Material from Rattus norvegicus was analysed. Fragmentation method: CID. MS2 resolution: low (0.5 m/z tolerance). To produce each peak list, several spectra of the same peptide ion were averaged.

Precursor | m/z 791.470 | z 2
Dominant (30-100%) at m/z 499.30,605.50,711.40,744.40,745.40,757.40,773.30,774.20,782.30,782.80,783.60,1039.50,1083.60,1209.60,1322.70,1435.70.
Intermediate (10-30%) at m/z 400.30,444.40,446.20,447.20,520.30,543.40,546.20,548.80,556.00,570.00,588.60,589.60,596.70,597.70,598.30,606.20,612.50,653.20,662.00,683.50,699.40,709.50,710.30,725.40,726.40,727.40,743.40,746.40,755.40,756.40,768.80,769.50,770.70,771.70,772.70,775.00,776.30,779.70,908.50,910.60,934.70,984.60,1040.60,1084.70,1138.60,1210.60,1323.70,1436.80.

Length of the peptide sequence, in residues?
A total of 14 residues.

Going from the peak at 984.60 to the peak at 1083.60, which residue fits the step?
Here the gap is 99.00, a match for valine (V) with its residue mass of 99.07.

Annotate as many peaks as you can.
444.40 = y4+ | 543.40 = y5+ | 984.60 = y9+ | 1083.60 = y10+ | 499.30 = b4+ | 598.30 = b5+ | 711.40 = b6+ | 910.60 = b8+ | 1039.50 = b9+ | 1138.60 = b10+ | 1209.60 = b11+ | 605.50 = b11++ | 1322.70 = b12+ | 662.00 = b12++ | 1435.70 = b13+ | 782.80 = p-H2O++ | 1040.60 = b9+ M+1 | 1084.70 = y10+ M+1 | 1210.60 = b11+ M+1 | 1323.70 = b12+ M+1 | 1436.80 = b13+ M+1

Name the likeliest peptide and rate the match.
NRLDVLAQEVALLK, 99%

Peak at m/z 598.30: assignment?
m/z 598.30 represents b5+, namely the first 5 residues (NRLDV), charge 1+.

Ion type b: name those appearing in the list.
b4, b5, b6, b8, b9, b10, b11, b12 and b13.

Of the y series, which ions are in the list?
y4, y5, y9 and y10.